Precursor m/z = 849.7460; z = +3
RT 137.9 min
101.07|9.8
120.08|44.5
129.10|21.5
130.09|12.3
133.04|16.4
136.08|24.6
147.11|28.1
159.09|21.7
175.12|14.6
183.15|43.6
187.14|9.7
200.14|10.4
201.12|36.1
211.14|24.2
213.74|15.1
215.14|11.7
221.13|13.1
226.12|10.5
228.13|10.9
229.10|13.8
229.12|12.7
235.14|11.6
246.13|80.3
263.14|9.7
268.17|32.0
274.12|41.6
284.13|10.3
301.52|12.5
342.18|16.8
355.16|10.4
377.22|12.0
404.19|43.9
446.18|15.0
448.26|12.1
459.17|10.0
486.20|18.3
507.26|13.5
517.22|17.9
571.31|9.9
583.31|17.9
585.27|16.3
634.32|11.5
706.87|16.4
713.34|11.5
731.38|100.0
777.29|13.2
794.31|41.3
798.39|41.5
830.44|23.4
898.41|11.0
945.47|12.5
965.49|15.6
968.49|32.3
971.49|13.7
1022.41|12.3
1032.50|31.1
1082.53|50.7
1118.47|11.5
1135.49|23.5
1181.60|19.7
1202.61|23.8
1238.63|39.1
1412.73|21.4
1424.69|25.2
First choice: VYC[Carbamidomethyl]ENQPMLPIGLSDVPGEAMVK, probability 0.99
Calculated mass: 2546.2219 Da; Error: -2.2 ppm; Bond coverage: 13 of 22; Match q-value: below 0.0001; Protein: Casein kinase II subunit beta (DPMN_154054, A0A9D4J5D4); Neutral mass: 2546.216 Da
Interpreted peaks:
- 147.11: y1
- 377.22: y3
- 448.26: y4
- 634.32: y6
- 731.38: y7
- 830.44: y8
- 945.47: y9
- 1032.50: y10
- 1202.61: y12
- 1412.73: y14
- 706.87: y14 2+
- 263.14: b2
- 794.31: b6
- 1022.41: b8
- 1135.49: b9
- 129.10: y1-H2O
- 130.09: y1-NH3
- 777.29: b6-NH3
- 1118.47: b9-NH3
- 235.14: a2
- 268.17: int(PIG)
- 284.13: int(PGE)
- 342.18: int(PML)
- 355.16: int(PGEA)
- 486.20: int(PGEAM)
- 583.31: int(PIGLSD)
- 585.27: int(PGEAMV)
- 101.07: imm. Q
- 133.04: imm. C(cam)
- 136.08: imm. Y

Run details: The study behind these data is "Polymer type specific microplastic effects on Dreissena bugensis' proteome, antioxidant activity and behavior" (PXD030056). The sample is from Dreissena rostriformis bugensis. Recorded for this sample: material: digestive gland. Peptides were produced with trypsin as the protease. Note that the instrument was Q Exactive HF-X.